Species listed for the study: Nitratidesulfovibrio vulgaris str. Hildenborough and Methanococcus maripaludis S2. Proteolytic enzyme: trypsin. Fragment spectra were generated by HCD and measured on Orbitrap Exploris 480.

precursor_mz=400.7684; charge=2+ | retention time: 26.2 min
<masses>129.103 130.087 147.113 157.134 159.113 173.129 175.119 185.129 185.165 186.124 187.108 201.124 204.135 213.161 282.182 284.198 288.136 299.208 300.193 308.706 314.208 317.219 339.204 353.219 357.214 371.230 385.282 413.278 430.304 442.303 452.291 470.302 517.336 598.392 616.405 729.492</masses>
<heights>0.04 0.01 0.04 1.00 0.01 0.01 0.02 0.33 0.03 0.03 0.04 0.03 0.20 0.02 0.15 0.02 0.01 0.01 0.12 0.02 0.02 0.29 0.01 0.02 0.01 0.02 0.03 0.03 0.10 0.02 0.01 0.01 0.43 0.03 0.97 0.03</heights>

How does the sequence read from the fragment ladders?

With m/z 400.7684 and charge 2+, the precursor has a neutral mass of 799.522 Da.

y series, reading in from the C-terminus, initial value water plus a proton (19.018):
y1 147.113: +128.095 = K
y2 204.135: +57.022 = G
y3 317.219: +113.084 = L/I
y4 430.304: +113.085 = L/I
y5 517.336: +87.032 = S
y6 616.405: +99.069 = V
y7 729.492: +113.087 = L/I
The gap from the last y ion to the whole peptide (MH+) is 71.04, which corresponds to A

b ions, from the N-terminus, starting at a proton (1.007):
b2 185.129: +184.122 = possibly A + L/I (order not shown)
b3 284.198: +99.069 = V
b4 371.230: +87.032 = S

The peptide matched here is AIVSILGK; its mass is calculated as 799.517 Da. The mass differences alone cannot distinguish L from I.

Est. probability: 99%
Peak assignments:
ion	m/z
a_2	157.134
y_6	616.405
y_5	517.336
b_2	185.129
y_3	317.219
y_2	204.135
y_3-NH3	300.193
y_4	430.304
y_1	147.113
y_2-NH3	187.108
y_1-H2O	129.103
y_4-NH3	413.278
int. IV-CO	185.165
y_6-H2O	598.392
int. SI	201.124
y_7	729.492
y_2-H2O	186.124
b_4	371.230
b_4-H2O	353.219
b_3	284.198
int. SIL	314.208
int. IV	213.161
y_6++	308.706
int. SI-CO	173.129
y_3-H2O	299.208
y_1-NH3	130.087